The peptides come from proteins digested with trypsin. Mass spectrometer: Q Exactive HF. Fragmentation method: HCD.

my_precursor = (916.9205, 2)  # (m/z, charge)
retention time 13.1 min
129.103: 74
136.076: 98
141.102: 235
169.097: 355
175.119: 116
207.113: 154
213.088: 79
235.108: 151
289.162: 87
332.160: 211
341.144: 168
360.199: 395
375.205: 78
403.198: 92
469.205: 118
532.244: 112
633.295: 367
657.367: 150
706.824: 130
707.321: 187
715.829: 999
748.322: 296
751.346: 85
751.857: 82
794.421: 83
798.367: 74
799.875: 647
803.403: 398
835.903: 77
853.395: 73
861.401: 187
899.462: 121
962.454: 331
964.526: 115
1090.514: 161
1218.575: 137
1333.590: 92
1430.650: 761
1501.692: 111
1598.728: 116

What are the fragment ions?
175.119  y1 +R
289.162  y3 +GG
360.199  y4 +A
532.244  y6 +GD
633.295  y7 +T
748.322  y8 +D
861.401  y9 +L
962.454  y10 +T
1090.514  y11 +Q
1218.575  y12 +Q
1333.590  y13 +D
1430.650  y14 +P
715.829  y14++
1501.692  y15 +A
751.346  y15++
1598.728  y16 +P
799.875  y16++
235.108  b2 +YA
332.160  b3 +P
403.198  b4 +A
706.824  y14-H2O++
707.321  y14-NH3++
207.113  a2
375.205  a4
141.102  int AP-CO
169.097  int AP
213.088  int PD
341.144  int PDQ
469.205  int PDQQ
136.076  imm Y

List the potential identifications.
YAPAPDQQTLDTGDAGGR [near certain]

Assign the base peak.
Identity of m/z 715.829: y14++ - the last 14 residues (PDQQTLDTGDAGGR), charge 2+.

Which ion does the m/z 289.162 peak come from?
Peak at m/z 289.162, assigned y3: the last 3 residues (GGR), charge 1+.

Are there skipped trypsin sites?
Missed sites: 0.